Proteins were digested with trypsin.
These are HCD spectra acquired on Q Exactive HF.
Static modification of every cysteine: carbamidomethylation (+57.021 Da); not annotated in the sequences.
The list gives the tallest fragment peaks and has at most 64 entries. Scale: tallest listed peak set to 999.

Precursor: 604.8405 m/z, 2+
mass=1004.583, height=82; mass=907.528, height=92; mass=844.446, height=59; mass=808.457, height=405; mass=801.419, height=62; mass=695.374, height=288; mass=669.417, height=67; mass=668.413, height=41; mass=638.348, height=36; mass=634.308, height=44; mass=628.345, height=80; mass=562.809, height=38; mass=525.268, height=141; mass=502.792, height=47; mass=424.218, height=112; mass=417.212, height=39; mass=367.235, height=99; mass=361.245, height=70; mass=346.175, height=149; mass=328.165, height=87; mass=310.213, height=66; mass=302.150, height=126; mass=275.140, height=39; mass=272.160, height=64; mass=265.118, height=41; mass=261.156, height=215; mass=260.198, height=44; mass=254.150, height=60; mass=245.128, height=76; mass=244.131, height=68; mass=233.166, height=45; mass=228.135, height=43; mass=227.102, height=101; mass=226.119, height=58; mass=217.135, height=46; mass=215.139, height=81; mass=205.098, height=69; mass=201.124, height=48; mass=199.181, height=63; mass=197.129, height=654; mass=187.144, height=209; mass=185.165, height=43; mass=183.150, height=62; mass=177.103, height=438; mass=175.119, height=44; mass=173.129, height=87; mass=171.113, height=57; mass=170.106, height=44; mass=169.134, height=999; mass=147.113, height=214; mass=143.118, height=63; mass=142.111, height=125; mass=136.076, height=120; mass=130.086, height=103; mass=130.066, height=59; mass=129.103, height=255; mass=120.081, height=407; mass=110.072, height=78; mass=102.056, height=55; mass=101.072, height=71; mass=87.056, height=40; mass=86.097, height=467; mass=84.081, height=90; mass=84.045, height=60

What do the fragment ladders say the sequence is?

At charge 2+, a precursor m/z of 604.8405 gives a neutral mass of 1207.666 Da.

y series, reading in from the C-terminus, initial value water plus a proton (19.018):
y1 147.113: +128.095 = K
y2 261.156: +114.043 = N
y3 424.218: +163.062 = Y
y4 525.268: +101.050 = T
y5 638.348: +113.080 = L/I
y6 695.374: +57.026 = G
y7 808.457: +113.083 = L/I
y8 907.528: +99.071 = V
y9 1004.583: +97.055 = P
Going from the last y ion to the whole peptide (MH+): 204.09 = a gap that fits F + G (order open)

Stepping through the b ions from the N-terminus, beginning from a proton (1.007):
b2 205.098: +204.091 = a gap that fits F + G (order open)
b3 302.150: +97.052 = P

Reading, N- to C-terminus: [204.091 Da]PVLGLTYNK (unresolved stretches are given as masses). Mass does not tell L from I, so L stands for either.

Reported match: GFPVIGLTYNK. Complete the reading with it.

- GF: calculated 204.090, observed 204.091
Total: 1207.660 Da calculated, 1207.666 Da from the precursor.

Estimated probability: 0.99
Labelled peaks: K-NH3 immonium at 84.081 | L/I immonium at 86.097 | N immonium at 87.056 | F immonium at 120.081 | y1-H2O+ at 129.103 | y1-NH3+ at 130.086 | Y immonium at 136.076 | int. IG-CO at 143.118 | y1+ at 147.113 | int. PV-CO at 169.134 | int. IG at 171.113 | a2+ at 177.103 | int. LT-CO at 187.144 | int. PV at 197.129 | b2+ at 205.098 | int. LT at 215.139 | int. FP-CO at 217.135 | y2-NH3+ at 244.131 | int. FP at 245.128 | int. GLT-H2O at 254.150 | y2+ at 261.156 | int. TY at 265.118 | int. GLT at 272.160 | b3+ at 302.150 | int. PVI at 310.213 | int. PVIG at 367.235 | y3+ at 424.218 | y9++ at 502.792 | y4+ at 525.268 | y5+ at 638.348 | y6+ at 695.374 | y7+ at 808.457 | y8+ at 907.528 | y9+ at 1004.583